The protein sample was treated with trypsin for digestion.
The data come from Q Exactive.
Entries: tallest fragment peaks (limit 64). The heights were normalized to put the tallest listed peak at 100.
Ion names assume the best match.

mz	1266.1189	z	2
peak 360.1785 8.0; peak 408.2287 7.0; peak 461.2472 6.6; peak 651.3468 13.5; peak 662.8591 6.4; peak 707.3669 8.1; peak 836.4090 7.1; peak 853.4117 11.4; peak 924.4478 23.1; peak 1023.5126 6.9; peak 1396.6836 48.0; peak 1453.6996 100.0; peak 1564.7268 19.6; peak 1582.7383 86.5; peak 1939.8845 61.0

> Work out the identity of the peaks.
y_3 408.2287
y_6 651.3468
y_8 853.4117
y_9 924.4478
y_10 1023.5126
y_13 1396.6836
y_14 1453.6996
y_15 1582.7383
y_18 1939.8845
b_6 707.3669
b_7 836.4090
y_15-H2O 1564.7268
b_4-H2O 461.2472

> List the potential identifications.
LTYTLDEIEGPFEVASDGSVNFK 99%

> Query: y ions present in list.
y3, y6, y8, y9, y10, y13, y14, y15 and y18.

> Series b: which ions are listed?
b6 and b7.